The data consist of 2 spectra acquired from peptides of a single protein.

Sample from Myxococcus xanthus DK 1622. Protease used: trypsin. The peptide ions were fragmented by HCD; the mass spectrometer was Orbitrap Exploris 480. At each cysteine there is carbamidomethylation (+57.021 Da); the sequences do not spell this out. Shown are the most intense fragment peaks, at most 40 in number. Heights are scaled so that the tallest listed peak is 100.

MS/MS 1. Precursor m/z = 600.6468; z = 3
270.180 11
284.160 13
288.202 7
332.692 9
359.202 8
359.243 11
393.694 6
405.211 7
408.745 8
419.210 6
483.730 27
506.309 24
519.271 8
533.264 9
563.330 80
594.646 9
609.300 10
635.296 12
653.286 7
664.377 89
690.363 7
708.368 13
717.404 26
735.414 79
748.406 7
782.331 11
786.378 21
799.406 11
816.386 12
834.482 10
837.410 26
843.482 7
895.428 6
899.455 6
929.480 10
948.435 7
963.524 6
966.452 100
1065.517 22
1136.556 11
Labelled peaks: 966.45 b9; 664.38 y6; 563.33 y5; 735.41 y7; 483.73 b9++; 717.40 y7-H2O; 837.41 b8; 506.31 y4; 1065.52 b10; 708.37 b7; 1136.56 b11; 359.24 y3; 799.41 y15-H2O++; 834.48 y8; 609.30 b6; 533.26 b10++; 332.69 y6++; 594.65 prec-H2O+++; 359.20 y7-H2O++; 690.36 b7-H2O; 288.20 y2; 948.44 b9-H2O; 963.52 y9; 419.21 b8++
Candidates, best first: {"ALADHTVEEVATGFAIR": "very high"}

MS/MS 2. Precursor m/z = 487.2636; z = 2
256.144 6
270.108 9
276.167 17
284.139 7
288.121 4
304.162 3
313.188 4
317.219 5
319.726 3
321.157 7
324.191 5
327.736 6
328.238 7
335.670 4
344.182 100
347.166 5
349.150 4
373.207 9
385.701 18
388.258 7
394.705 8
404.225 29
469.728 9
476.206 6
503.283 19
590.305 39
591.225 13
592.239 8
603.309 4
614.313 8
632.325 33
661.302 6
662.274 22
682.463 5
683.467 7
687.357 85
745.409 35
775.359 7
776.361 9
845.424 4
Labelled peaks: 745.41 y7; 632.33 y6; 503.28 y5; 373.21 y7++; 614.31 y6-H2O; 388.26 y4; 317.22 y3; 324.19 b3-H2O
Candidates, best first: {"EVLEDAAVK": "very high"}

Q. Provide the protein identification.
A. DNA polymerase I (polA, Q1D7R1).

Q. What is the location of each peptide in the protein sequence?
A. EVLEDAAVK (388-396), ALADHTVEEVATGFAIR (468-484).

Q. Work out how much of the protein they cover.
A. Together they cover 26 out of 908 residues (3%).